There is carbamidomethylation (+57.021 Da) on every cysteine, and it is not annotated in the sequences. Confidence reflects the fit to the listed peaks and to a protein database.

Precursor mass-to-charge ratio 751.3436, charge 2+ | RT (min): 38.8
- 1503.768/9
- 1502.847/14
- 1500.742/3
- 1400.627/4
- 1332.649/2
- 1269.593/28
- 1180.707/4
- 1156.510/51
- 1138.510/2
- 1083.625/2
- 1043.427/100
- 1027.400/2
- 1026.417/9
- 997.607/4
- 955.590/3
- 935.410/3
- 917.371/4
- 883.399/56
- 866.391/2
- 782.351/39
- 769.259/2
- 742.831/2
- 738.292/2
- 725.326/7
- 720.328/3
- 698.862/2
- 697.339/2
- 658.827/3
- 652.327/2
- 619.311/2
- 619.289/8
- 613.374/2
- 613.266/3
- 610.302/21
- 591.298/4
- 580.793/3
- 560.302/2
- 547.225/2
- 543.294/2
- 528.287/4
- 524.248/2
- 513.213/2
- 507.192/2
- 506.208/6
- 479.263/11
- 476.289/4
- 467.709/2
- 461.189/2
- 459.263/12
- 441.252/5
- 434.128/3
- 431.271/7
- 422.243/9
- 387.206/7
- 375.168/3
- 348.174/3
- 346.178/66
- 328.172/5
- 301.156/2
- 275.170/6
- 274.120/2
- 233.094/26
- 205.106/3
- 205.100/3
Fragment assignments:
y(3): 275.170
y(4): 422.243
y(5): 479.263
y(6): 610.302
y(7): 725.326
y(8): 782.351
y(9): 883.399
y(10): 1043.427
y(11): 1156.510
y(12): 1269.593
y(13): 1400.627
b(2): 233.094
b(3): 346.178
b(4): 459.263
b(5): 619.289
b(6): 720.328
y(10)-NH3: 1026.417
y(10)-H2O++: 513.213
y(11)-H2O: 1138.510
b(3)-H2O: 328.172
b(4)-H2O: 441.252
a(2): 205.100
a(4): 431.271
a(5): 591.298
parent-NH3++: 742.831
int LC: 274.120
int LCT: 375.168
int LLC: 387.206
Interpretation: TMLLCTGDMGFGAK
Probability: 99%
Alternative assignments: none in contention
Mods: only the fixed ones; Calculated monoisotopic mass: 1500.6775 Da; Precursor error: -3.2 ppm; Cleavages seen: 11 of 13; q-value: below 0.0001; From protein: Serine--tRNA ligase (serS, B8GX53); Neutral mass: 1500.673 Da

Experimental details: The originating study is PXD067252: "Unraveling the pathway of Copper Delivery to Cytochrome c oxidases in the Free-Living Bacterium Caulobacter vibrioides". Sampled organism(s): Caulobacter vibrioides NA1000. The sample: strain: NA1000; material: whole cells. For digestion, trypsin was used. What were the spectra measured on? timsTOF Pro.